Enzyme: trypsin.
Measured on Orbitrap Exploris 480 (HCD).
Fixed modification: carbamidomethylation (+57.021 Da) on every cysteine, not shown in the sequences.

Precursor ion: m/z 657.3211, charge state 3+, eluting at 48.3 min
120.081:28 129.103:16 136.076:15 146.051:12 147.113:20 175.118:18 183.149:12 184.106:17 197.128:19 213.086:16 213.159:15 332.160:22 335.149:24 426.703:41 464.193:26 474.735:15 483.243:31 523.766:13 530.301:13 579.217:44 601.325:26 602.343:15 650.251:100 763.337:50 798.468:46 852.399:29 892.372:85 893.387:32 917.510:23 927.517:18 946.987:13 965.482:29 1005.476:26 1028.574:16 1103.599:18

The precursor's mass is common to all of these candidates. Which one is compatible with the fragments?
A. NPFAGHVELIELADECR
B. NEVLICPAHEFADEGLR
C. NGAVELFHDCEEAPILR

(A)
In terms of matched b and y ions, the counts are 11 for A, 1 for B and 1 for C.

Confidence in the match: 99%
Fragment ions: 120.081 = F immonium; 175.118 = y1; 184.106 = a2; 335.149 = y2; 426.703 = b8²⁺; 464.193 = y3; 474.735 = b9-NH3²⁺; 483.243 = b9²⁺; 579.217 = y4; 650.251 = y5; 763.337 = y6; 852.399 = b8; 892.372 = y7; 965.482 = b9